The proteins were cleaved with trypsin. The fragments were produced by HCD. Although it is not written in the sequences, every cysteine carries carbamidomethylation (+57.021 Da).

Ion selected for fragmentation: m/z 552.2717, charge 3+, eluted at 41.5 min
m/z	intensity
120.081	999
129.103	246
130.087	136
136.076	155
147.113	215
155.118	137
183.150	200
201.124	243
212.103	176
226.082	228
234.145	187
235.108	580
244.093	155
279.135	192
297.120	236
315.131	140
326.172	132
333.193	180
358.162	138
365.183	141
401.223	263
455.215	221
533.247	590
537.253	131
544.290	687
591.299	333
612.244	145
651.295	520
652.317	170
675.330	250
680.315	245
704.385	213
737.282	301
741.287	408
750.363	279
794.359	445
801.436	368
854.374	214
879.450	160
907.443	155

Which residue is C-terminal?
The residue is lysine (K).

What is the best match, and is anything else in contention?
VMEHDELPIDEISK, 99%

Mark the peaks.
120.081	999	unknown
129.103	246	y1-H2O
130.087	136	y1-NH3
136.076	155	unknown
147.113	215	y1
155.118	137	unknown
183.150	200	unknown
201.124	243	unknown
212.103	176	unknown
226.082	228	unknown
234.145	187	y2
235.108	580	unknown
244.093	155	unknown
279.135	192	unknown
297.120	236	unknown
315.131	140	unknown
326.172	132	internal PID
333.193	180	unknown
358.162	138	internal DEL
365.183	141	unknown
401.223	263	y7^2+
455.215	221	internal DELP
533.247	590	unknown
537.253	131	unknown
544.290	687	unknown
591.299	333	y5
612.244	145	b5
651.295	520	unknown
652.317	170	unknown
675.330	250	unknown
680.315	245	unknown
704.385	213	y6
737.282	301	unknown
741.287	408	b6
750.363	279	unknown
794.359	445	unknown
801.436	368	y7
854.374	214	b7
879.450	160	unknown
907.443	155	unknown

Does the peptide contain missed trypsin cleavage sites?
Zero.

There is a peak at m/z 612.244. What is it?
At m/z 612.244 the ion is b5, which denotes the first 5 residues (VMEHD), charge 1+.